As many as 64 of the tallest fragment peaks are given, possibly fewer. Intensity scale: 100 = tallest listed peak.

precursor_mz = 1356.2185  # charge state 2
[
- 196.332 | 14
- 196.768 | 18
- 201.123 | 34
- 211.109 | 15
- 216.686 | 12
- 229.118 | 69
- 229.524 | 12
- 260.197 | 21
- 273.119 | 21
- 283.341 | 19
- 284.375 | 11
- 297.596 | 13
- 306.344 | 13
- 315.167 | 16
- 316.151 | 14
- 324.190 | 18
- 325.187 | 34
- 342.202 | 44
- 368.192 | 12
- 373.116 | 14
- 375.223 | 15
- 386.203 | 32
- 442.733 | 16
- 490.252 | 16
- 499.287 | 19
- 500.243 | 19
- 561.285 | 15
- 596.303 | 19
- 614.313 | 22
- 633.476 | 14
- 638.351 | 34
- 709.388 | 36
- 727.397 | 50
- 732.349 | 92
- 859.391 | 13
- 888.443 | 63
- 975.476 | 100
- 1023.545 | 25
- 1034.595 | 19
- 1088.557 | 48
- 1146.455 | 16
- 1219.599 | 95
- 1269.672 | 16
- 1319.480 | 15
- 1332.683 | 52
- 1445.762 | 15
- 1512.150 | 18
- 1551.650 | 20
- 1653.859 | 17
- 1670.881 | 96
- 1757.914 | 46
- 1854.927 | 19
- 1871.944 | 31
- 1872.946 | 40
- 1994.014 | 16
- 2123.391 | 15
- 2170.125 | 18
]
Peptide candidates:
- EVILSGGAINSPQLLMLSGVGNADDLK (confidence 99%)
PTMs: none; Precursor mass error: +0.5 ppm; Matched intensity: 73%; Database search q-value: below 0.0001; Protein: Choline dehydrogenase (chdh, A0A8P4KQV1); Order not shown by the fragments: E1-V2, L4-S5, G6-A8, P12-Q13, G19-V20, G21-N22, L26-K27
Matched peaks:
  260.197 y2
  375.223 y3
  490.252 y4
  561.285 y5
  732.349 y7
  888.443 y9
  975.476 y10
  1088.557 y11
  1219.599 y12
  1332.683 y13
  1445.762 y14
  1670.881 y16
  1757.914 y17
  1871.944 y18
  2170.125 y22
  229.118 b2
  342.202 b3
  727.397 b8
  1653.859 y16-NH3
  1854.927 y18-NH3
  211.109 b2-H2O
  324.190 b3-H2O
  638.351 b7-H2O
  709.388 b8-H2O
  1023.545 b11-H2O
  201.123 a2
  273.119 internal-SGGA
  315.167 internal-INS
  386.203 internal-AINS
  1872.946 y18 isotope

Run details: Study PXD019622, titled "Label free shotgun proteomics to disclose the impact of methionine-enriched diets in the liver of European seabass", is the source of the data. Material from Dicentrarchus labrax was analysed. Peptides were produced with trypsin as the protease. Mass spectrometer: Q Exactive.